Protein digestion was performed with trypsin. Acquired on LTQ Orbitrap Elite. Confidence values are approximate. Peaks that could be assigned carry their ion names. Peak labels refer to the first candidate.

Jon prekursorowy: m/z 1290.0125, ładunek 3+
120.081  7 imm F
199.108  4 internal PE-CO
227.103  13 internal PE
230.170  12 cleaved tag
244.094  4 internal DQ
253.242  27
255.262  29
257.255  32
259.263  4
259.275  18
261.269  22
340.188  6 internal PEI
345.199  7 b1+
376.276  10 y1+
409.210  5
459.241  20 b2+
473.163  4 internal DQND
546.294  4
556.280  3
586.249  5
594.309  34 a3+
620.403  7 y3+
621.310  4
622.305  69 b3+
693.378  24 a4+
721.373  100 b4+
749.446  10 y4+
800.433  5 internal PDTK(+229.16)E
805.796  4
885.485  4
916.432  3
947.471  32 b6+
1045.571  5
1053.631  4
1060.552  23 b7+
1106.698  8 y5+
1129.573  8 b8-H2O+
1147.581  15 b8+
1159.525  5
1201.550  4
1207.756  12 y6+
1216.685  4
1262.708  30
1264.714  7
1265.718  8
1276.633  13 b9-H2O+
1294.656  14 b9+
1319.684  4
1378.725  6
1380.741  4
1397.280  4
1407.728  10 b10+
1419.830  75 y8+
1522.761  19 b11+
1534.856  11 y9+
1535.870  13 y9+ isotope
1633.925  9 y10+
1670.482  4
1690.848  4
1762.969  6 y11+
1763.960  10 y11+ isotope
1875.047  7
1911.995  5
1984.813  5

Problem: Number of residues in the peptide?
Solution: 27 amino acid residues.

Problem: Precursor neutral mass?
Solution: The expression (m/z − 1.00728) × 3 evaluates to 3867.016 Da.

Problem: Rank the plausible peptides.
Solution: (+229.16)-DNYVPEISFIDQNDIIEVDPDTK(+229.16)EMLK(+229.16) (confidence 99%)

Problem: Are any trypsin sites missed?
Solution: The peptide has 1, after K23.

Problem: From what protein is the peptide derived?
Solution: Small ribosomal subunit protein eS17 (MGAL_10B054150, A0A8B6CSI5), residues 82 to 108.

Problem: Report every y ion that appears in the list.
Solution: y1, y3, y4, y5, y6, y8, y9, y10 and y11.

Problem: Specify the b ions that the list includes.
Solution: b1, b2, b3, b4, b6, b7, b8, b9, b10 and b11.